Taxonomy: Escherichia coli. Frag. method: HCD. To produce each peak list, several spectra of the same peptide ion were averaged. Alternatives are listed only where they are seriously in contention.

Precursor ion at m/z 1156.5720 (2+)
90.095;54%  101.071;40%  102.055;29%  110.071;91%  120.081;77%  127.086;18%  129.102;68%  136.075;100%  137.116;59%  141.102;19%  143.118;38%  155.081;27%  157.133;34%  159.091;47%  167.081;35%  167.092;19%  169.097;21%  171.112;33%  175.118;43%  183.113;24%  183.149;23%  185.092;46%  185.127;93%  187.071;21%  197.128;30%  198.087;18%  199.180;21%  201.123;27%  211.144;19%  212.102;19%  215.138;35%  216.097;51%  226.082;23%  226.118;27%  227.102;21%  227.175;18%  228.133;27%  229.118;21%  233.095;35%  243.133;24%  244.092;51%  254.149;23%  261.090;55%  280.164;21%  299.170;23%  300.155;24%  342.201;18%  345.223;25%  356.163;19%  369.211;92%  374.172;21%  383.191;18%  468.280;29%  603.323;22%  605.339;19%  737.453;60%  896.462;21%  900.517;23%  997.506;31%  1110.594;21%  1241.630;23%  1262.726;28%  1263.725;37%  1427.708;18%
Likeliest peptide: ALNEEGISAWMLTGAYHVPSR[Label:13C(6)15N(4)]
Certainty: 0.99
Mods: a heavy SILAC label on R21
Elemental formula: C96[13C]6H156N24[15N]4O31S
Theoretical neutral mass: 2311.1295 Da
Explained intensity: 33%
Bonds covered: 10 of 20
Protein match: Isoaspartyl dipeptidase (iadA, P39377)
Assigned peaks: 369.211 y3 +PSR[Label:13C(6)15N(4)]; 468.280 y4 +V; 605.339 y5 +H; 896.462 y8 +GAY; 997.506 y9 +T; 1110.594 y10 +L; 1241.630 y11 +M; 1427.708 y12 +W; 185.127 b2 +AL; 299.170 b3 +N; 254.149 y2-H2O; 157.133 a2; 300.155 internal EGI; 102.055 Imm-E; 110.071 Imm-H; 136.075 Imm-Y; 159.091 Imm-W